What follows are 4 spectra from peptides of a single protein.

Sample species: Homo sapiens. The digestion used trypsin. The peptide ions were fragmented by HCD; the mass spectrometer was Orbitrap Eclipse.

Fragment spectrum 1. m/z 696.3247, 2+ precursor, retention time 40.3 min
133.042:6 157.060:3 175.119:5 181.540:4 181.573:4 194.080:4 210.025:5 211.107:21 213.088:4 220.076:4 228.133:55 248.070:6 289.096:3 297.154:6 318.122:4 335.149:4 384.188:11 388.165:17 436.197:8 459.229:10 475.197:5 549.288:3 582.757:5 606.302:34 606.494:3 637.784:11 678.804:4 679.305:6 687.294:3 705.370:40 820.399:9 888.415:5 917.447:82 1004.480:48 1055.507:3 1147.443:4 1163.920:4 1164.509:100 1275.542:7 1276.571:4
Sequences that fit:
#1 VQC[Carbamidomethyl]SPDVGLTC[Carbamidomethyl]R	0.99
Interpreted peaks:
133.042 6 imm(C(cam))
157.060 3 ?
175.119 5 y1
181.540 4 ?
181.573 4 ?
194.080 4 ?
210.025 5 ?
211.107 21 b2-NH3
213.088 4 PD internal
220.076 4 C[Carbamidomethyl]S-CO internal
228.133 55 b2
248.070 6 C[Carbamidomethyl]S internal
289.096 3 QC[Carbamidomethyl] internal
297.154 6 ?
318.122 4 y2-NH3
335.149 4 y2
384.188 11 ?
388.165 17 b3
436.197 8 y3
459.229 10 y8++
475.197 5 b4
549.288 3 ?
582.757 5 y10++
606.302 34 y5
606.494 3 ?
637.784 11 y11-H2O++
678.804 4 ?
679.305 6 ?
687.294 3 ?
705.370 40 y6
820.399 9 y7
888.415 5 ?
917.447 82 y8
1004.480 48 y9
1055.507 3 ?
1147.443 4 ?
1163.920 4 ?
1164.509 100 y10
1275.542 7 y11-NH3
1276.571 4 ?

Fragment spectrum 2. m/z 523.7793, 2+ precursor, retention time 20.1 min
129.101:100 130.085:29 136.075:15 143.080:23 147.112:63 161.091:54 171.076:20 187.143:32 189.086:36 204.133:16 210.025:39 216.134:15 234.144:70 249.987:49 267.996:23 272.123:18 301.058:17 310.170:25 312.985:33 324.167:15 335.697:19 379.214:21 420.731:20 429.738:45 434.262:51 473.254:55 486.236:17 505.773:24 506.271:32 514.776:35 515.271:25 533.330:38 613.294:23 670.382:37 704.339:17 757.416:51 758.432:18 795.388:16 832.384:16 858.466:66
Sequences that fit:
#1 TSTSHVSISK	0.99
Interpreted peaks:
129.101 100 y1-H2O
130.085 29 y1-NH3
136.075 15 ?
143.080 23 ?
147.112 63 y1
161.091 54 a2
171.076 20 b2-H2O
187.143 32 ?
189.086 36 b2
204.133 16 ?
210.025 39 ?
216.134 15 y2-H2O
234.144 70 y2
249.987 49 ?
267.996 23 ?
272.123 18 b3-H2O
301.058 17 ?
310.170 25 ?
312.985 33 ?
324.167 15 SHV internal
335.697 19 y6++
379.214 21 y7++
420.731 20 y8-H2O++
429.738 45 y8++
434.262 51 y4
473.254 55 y9++
486.236 17 ?
505.773 24 ?
506.271 32 ?
514.776 35 p-H2O++
515.271 25 p-NH3++
533.330 38 y5
613.294 23 b6
670.382 37 y6
704.339 17 ?
757.416 51 y7
758.432 18 ?
795.388 16 b8-H2O
832.384 16 ?
858.466 66 y8

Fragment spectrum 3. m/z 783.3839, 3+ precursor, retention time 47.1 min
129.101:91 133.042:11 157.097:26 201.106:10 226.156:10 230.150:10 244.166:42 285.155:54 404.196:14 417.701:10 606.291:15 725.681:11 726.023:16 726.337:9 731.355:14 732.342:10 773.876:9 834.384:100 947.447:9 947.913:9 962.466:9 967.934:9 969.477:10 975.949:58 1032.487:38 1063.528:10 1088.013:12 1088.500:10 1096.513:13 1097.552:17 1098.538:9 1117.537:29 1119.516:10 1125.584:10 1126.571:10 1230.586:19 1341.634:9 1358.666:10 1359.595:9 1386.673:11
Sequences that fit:
#1 GVQLGGWRDGVC[Carbamidomethyl]TKPMTTC[Carbamidomethyl]PK	0.99
Interpreted peaks:
129.101 91 a2
133.042 11 imm(C(cam))
157.097 26 b2
201.106 10 ?
226.156 10 y2-H2O
230.150 10 TK internal
244.166 42 y2
285.155 54 b3
404.196 14 y3
417.701 10 y7++
606.291 15 y5
725.681 11 ?
726.023 16 ?
726.337 9 ?
731.355 14 y19+++
732.342 10 ?
773.876 9 ?
834.384 100 y7
947.447 9 y16++
947.913 9 ?
962.466 9 y8
967.934 9 ?
969.477 10 b9
975.949 58 y17++
1032.487 38 y18++
1063.528 10 y9
1088.013 12 y19-NH3++
1088.500 10 ?
1096.513 13 y19++
1097.552 17 ?
1098.538 9 ?
1117.537 29 ?
1119.516 10 ?
1125.584 10 b11
1126.571 10 ?
1230.586 19 ?
1341.634 9 ?
1358.666 10 a13
1359.595 9 ?
1386.673 11 b13

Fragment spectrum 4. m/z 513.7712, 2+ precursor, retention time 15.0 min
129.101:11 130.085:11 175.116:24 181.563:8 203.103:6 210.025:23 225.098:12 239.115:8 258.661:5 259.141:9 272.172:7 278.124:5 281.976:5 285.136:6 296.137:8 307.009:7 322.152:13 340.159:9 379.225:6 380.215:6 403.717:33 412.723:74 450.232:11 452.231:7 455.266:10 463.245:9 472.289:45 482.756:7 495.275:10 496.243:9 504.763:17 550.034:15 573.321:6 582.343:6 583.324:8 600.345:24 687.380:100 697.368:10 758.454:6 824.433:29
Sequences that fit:
#1 TTHSQPVTR	0.99
Interpreted peaks:
129.101 11 ?
130.085 11 ?
175.116 24 y1
181.563 8 ?
203.103 6 b2
210.025 23 ?
225.098 12 HS internal
239.115 8 TH internal
258.661 5 ?
259.141 9 y2-NH3
272.172 7 ?
278.124 5 ?
281.976 5 ?
285.136 6 ?
296.137 8 ?
307.009 7 ?
322.152 13 b3-H2O
340.159 9 b3
379.225 6 ?
380.215 6 ?
403.717 33 y7-H2O++
412.723 74 y7++
450.232 11 ?
452.231 7 ?
455.266 10 y4-NH3
463.245 9 y8++
472.289 45 y4
482.756 7 ?
495.275 10 ?
496.243 9 ?
504.763 17 p-H2O++
550.034 15 ?
573.321 6 ?
582.343 6 y5-H2O
583.324 8 y5-NH3
600.345 24 y5
687.380 100 y6
697.368 10 ?
758.454 6 ?
824.433 29 y7

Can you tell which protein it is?
Mucin-5AC (MUC5AC, P98088).